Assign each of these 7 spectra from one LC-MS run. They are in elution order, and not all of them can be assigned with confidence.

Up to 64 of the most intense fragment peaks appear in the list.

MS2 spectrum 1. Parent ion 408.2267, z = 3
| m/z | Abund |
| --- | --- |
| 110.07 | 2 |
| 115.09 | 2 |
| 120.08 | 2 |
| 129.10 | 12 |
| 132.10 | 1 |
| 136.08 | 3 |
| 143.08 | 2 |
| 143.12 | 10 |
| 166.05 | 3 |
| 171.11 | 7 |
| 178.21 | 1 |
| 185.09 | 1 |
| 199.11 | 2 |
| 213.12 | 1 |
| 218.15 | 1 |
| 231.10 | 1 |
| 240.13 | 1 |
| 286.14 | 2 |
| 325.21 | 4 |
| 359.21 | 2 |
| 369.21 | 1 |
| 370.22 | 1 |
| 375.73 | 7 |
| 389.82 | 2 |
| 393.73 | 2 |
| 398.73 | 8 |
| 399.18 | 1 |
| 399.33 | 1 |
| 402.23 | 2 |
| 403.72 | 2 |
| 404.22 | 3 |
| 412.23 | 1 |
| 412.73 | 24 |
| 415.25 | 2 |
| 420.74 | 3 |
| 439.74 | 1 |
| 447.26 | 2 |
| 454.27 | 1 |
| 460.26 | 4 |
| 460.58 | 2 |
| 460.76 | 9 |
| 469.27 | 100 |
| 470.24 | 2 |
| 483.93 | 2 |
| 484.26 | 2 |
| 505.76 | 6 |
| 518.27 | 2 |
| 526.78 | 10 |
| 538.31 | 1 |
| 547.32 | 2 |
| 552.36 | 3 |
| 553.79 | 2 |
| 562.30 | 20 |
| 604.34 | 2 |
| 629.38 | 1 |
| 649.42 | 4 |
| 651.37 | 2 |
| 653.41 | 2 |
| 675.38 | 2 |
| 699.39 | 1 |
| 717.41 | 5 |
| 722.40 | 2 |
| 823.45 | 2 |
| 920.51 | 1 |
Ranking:
- VADPTAHRRSL - very high
Chemical formula: C51H87N19O16 | Calculated mass: 1221.6578 Da | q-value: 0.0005
Annotation:
132.10  y(1) +L
370.22  y(6)++
420.74  y(7)++ +T
469.27  y(8)++ +P
526.78  y(9)++ +D
562.30  y(10)++ +A
171.11  b(2) +VA
286.14  b(3) +D
651.37  y(5)-NH3
722.40  y(6)-NH3
823.45  y(7)-NH3
412.23  y(7)-NH3++
920.51  y(8)-NH3
460.26  y(8)-H2O++
460.76  y(8)-NH3++
518.27  y(9)-NH3++
553.79  y(10)-NH3++
143.12  a(2)
199.11  PT internal
110.07  immonium H

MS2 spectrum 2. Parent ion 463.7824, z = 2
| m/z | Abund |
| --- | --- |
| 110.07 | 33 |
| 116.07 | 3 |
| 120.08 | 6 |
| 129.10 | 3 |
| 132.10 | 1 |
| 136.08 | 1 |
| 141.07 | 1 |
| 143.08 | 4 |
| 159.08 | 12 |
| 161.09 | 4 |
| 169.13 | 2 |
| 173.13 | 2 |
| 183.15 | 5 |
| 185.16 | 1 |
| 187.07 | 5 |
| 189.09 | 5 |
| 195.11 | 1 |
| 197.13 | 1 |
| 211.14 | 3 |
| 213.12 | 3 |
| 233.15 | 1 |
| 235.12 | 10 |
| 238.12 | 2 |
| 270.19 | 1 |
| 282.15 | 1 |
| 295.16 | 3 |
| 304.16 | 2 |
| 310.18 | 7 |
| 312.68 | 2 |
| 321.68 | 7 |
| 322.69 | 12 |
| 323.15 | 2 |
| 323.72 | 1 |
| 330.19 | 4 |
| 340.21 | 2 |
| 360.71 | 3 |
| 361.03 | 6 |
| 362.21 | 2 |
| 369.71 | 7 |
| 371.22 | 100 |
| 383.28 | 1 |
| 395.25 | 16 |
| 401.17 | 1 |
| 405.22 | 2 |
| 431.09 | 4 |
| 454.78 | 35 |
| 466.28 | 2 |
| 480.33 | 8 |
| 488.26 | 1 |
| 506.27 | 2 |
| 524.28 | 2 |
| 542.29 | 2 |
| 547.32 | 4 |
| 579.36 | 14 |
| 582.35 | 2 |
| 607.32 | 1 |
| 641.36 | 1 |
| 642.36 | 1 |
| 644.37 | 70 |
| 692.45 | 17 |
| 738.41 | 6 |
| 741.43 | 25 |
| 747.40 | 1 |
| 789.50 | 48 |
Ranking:
- HPLLRPPP - very high
Chemical formula: C44H71N13O9 | Calculated mass: 925.5498 Da | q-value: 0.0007
Annotation:
116.07  y(1) +P
213.12  y(2) +P
310.18  y(3) +P
466.28  y(4) +R
579.36  y(5) +L
692.45  y(6) +L
789.50  y(7) +P
395.25  y(7)++
235.12  b(2) +HP
195.11  y(2)-H2O
330.19  b(3)-H2O
454.78  precursor-H2O++
383.28  LLR internal
480.33  PLLR internal
110.07  immonium H

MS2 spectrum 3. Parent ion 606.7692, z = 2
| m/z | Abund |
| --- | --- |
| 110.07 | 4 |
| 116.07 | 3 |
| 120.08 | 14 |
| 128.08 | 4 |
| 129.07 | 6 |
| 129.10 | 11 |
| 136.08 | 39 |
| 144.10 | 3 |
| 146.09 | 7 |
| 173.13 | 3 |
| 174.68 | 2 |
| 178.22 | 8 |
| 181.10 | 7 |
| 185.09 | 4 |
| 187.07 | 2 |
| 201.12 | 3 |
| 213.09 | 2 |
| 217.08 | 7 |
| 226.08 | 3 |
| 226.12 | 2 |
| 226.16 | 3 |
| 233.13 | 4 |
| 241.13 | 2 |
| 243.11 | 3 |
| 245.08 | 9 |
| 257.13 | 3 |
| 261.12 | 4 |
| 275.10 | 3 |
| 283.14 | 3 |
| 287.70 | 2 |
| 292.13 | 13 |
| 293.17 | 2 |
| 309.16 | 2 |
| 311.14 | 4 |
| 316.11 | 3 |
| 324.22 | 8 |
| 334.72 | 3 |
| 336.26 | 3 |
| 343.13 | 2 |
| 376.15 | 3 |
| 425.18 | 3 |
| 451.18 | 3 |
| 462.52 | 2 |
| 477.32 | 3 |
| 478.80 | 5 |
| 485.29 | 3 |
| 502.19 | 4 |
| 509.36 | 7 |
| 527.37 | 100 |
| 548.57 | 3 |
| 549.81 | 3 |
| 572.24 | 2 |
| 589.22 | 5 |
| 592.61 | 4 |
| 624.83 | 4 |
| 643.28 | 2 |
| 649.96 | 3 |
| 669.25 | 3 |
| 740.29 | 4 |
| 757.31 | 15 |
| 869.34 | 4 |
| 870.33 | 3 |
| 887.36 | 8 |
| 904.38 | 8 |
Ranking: none found

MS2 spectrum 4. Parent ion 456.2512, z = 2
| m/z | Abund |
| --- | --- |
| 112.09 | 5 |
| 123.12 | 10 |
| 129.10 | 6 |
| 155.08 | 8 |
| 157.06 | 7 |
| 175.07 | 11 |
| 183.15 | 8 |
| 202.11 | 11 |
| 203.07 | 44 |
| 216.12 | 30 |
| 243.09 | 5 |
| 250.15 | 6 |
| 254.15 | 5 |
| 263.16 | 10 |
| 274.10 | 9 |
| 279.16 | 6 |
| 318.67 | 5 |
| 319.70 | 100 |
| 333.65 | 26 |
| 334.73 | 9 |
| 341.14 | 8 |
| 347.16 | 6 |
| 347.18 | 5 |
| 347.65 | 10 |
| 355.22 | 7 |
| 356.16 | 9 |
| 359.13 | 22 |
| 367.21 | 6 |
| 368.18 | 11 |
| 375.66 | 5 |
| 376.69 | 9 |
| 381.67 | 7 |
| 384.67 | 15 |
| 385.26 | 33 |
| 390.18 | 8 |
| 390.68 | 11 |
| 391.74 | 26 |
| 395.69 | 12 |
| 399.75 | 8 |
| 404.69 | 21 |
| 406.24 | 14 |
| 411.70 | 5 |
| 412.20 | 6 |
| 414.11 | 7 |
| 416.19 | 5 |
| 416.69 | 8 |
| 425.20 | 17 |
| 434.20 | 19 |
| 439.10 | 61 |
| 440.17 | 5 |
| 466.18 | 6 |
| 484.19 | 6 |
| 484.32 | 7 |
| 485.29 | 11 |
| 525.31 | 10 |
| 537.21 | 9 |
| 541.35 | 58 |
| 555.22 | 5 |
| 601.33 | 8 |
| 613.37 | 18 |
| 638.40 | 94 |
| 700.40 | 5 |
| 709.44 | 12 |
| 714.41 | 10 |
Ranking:
- SDAPGVPRI - very high
Chemical formula: C39H66N12O13 | Calculated mass: 910.4872 Da | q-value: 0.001
Annotation:
385.26  y(3) +PRI
484.32  y(4) +V
541.35  y(5) +G
638.40  y(6) +P
319.70  y(6)++
709.44  y(7) +A
355.22  y(7)++
203.07  b(2) +SD
274.10  b(3) +A
175.07  a(2)
254.15  PGV internal
112.09  immonium R-NH3

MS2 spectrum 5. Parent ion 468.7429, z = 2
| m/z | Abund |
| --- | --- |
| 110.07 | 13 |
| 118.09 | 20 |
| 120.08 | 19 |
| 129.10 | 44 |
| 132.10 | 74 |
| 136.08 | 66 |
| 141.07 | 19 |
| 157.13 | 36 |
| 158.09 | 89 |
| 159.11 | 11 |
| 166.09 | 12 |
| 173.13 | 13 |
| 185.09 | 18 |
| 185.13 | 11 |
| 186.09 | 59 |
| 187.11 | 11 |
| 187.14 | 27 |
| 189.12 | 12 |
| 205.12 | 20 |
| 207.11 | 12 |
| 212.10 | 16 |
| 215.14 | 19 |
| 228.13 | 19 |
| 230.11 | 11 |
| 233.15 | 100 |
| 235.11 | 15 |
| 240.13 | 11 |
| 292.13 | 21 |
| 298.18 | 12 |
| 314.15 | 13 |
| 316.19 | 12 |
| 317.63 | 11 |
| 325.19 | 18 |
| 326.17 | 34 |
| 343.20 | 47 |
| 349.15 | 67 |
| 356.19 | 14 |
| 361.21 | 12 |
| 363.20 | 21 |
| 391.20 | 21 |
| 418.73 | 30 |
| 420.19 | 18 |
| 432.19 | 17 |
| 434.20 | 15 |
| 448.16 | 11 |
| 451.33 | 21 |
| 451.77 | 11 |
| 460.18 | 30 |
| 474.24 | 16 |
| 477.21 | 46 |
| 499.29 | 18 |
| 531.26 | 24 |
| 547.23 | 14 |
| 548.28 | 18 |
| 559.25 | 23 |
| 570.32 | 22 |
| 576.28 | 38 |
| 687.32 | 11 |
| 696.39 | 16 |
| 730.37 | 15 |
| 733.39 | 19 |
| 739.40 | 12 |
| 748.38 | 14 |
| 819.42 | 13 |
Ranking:
- NAYAGVQTI - very high
Chemical formula: C41H65N11O14 | Calculated mass: 935.4712 Da | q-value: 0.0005
Annotation:
132.10  y(1) +I
233.15  y(2) +T
361.21  y(3) +Q
186.09  b(2) +NA
349.15  b(3) +Y
420.19  b(4) +A
477.21  b(5) +G
576.28  b(6) +V
215.14  y(2)-H2O
343.20  y(3)-H2O
499.29  y(5)-H2O
570.32  y(6)-H2O
733.39  y(7)-H2O
460.18  b(5)-NH3
559.25  b(6)-NH3
158.09  a(2)
548.28  a(6)
207.11  AY-CO internal
212.10  QT-H2O internal
228.13  VQ internal
230.11  QT internal
235.11  AY internal
292.13  YAG internal
356.19  AGVQ internal
391.20  YAGV internal
136.08  immonium Y

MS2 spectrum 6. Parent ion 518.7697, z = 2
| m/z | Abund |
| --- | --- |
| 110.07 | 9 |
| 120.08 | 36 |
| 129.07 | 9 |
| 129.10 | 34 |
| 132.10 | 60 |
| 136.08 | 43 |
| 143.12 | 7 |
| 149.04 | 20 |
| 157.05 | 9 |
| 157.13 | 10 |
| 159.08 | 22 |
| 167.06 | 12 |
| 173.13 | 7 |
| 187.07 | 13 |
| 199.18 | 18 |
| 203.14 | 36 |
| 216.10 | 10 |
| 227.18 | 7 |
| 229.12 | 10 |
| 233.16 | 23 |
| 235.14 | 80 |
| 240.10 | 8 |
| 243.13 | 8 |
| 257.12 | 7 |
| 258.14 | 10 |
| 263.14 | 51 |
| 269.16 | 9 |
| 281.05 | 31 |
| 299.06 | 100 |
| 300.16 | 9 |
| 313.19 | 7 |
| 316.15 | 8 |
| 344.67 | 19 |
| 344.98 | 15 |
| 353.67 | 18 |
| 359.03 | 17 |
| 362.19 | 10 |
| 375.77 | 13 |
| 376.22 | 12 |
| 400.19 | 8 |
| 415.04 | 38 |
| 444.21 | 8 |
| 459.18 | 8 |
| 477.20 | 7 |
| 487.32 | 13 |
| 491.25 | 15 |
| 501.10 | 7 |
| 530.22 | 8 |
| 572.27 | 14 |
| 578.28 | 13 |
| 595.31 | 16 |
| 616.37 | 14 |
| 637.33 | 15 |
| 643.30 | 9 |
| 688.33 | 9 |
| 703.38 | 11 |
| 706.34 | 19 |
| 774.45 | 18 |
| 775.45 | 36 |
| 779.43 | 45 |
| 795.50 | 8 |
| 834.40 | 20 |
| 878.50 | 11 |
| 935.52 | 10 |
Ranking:
- YVIDSQQAL - very high
Chemical formula: C46H73N11O16 | Calculated mass: 1035.5237 Da | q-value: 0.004
Annotation:
132.10  y(1) +L
203.14  y(2) +A
263.14  b(2) +YV
376.22  b(3) +I
491.25  b(4) +D
578.28  b(5) +S
706.34  b(6) +Q
834.40  b(7) +Q
313.19  y(3)-H2O
643.30  y(6)-H2O
688.33  b(6)-H2O
235.14  a(2)
316.15  IDS internal
444.21  IDSQ internal
459.18  DSQQ internal
136.08  immonium Y

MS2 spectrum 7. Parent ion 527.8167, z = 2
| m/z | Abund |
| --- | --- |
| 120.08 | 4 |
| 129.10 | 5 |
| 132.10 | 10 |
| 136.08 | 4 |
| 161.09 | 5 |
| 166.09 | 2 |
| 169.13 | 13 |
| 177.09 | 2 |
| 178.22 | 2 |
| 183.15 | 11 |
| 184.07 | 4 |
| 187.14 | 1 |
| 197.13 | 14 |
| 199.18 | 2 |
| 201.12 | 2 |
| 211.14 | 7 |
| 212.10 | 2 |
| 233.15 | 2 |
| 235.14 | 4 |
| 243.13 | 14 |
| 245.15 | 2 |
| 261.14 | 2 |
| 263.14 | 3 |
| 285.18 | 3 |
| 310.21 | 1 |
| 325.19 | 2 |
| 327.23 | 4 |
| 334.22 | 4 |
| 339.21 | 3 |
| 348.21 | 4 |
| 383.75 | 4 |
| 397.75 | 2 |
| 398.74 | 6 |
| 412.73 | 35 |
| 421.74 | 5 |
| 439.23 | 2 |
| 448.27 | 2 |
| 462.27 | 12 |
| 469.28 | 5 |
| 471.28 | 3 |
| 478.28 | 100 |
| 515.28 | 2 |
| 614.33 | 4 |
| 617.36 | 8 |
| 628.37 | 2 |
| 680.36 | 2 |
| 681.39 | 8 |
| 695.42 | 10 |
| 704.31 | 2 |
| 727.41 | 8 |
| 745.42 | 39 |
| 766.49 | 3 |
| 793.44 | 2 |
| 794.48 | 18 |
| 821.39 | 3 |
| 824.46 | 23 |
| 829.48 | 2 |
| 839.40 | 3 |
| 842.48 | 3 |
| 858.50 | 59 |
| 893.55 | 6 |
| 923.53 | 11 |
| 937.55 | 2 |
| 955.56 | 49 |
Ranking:
- VPLQRSLEI - very high
Chemical formula: C47H83N13O14 | Calculated mass: 1053.6182 Da | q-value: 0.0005
Annotation:
132.10  y(1) +I
261.14  y(2) +E
617.36  y(5) +RSL
745.42  y(6) +Q
858.50  y(7) +L
955.56  y(8) +P
478.28  y(8)++
197.13  b(2) +VP
310.21  b(3) +L
794.48  b(7)
397.75  b(7)++
923.53  b(8) +E
462.27  b(8)++
243.13  y(2)-H2O
727.41  y(6)-H2O
937.55  y(8)-H2O
469.28  y(8)-H2O++
169.13  a(2)
766.49  a(7)
183.15  PL-CO internal
201.12  SL internal
211.14  PL internal
695.42  PLQRSL internal

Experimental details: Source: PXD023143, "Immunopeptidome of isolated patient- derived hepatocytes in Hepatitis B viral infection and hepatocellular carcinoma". The sample analysed here came from Homo sapiens. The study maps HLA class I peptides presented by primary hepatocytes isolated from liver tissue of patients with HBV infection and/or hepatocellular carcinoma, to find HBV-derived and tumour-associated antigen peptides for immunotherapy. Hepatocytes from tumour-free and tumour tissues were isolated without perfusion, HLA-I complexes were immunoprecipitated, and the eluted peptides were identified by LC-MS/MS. Conditions of this sample: extract: HLA-I bound peptides (immunoprecipitation). Digestion enzyme: none used. The fragmentation method was HCD, and the measurements were made on Orbitrap Fusion Lumos.